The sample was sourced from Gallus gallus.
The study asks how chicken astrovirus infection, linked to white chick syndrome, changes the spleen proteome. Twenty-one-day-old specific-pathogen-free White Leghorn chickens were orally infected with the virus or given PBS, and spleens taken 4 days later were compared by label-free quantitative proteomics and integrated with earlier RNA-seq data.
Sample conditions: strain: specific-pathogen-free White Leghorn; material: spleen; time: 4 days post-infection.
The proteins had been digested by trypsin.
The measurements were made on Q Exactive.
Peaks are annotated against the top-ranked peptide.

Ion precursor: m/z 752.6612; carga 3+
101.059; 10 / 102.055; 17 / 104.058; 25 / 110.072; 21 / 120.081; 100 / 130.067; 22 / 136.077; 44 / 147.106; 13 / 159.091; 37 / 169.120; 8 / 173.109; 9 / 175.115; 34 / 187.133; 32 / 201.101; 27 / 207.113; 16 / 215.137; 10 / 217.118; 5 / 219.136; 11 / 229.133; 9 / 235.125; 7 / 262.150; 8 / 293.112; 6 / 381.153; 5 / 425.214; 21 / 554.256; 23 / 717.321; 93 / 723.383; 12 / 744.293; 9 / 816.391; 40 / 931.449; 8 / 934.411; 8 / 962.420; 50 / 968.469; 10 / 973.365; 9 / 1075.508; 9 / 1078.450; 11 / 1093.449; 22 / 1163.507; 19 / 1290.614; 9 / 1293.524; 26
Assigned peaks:
262.15,y2
425.21,y3
554.26,y4
717.32,y5
816.39,y6
744.29,b7
1093.45,b10
1293.52,b12
207.11,a2
293.11,internal YE
381.15,internal AGHD
102.06,imm E
110.07,imm H
120.08,imm F
136.08,imm Y
Candidates:
1) SFEAGHDAFMAEFVYEYSR (strong, 90%)
PTMs: none; Intensity explained: 53%; Cleavages seen: 8 of 18; Measured neutral mass: 2254.962 Da; Residues the ladder does not order: S1-D7, A8-M10, A11-E12, S18-R19